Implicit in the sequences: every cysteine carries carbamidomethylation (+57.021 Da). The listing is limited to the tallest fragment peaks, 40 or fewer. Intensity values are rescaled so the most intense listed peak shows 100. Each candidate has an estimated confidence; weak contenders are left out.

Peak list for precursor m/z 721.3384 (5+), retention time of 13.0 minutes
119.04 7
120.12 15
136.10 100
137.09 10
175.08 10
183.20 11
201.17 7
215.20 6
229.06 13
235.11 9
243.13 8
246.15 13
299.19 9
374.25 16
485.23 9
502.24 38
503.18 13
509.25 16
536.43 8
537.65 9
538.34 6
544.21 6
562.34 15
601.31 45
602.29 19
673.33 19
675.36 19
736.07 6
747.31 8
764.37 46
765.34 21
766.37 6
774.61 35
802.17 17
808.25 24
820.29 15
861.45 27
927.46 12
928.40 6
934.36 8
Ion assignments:
175.08 y1 +R
246.15 y2 +A
374.25 y3 +Q
502.24 y4 +Q
601.31 y5 +V
764.37 y6 +Y
927.46 y7 +Y
229.06 b2 +ID
747.31 y6-NH3
201.17 a2
485.23 y4-NH3 or a5
136.10 imm Y
503.18 y4 isotope
602.29 y5 isotope
765.34 y6 isotope
928.40 y7 isotope
Putative peptide: IDGNLDYRDHEKDQMTCLDTLAAYYVQQAR
How sure: 0.90
Other candidates: none found
Modifications: only the fixed ones
Formula: C153H236N44O53S2
Precursor mass error: -0.3 ppm
Intensity explained: 55%
Bond coverage: 8 of 29
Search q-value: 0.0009

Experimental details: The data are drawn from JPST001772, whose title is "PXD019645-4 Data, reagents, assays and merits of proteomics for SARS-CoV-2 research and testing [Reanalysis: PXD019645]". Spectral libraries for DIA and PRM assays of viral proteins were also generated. Cleaved with trypsin. Acquisition instrument: Orbitrap Fusion Lumos. The fragment scans are low resolution (about ±0.5 m/z).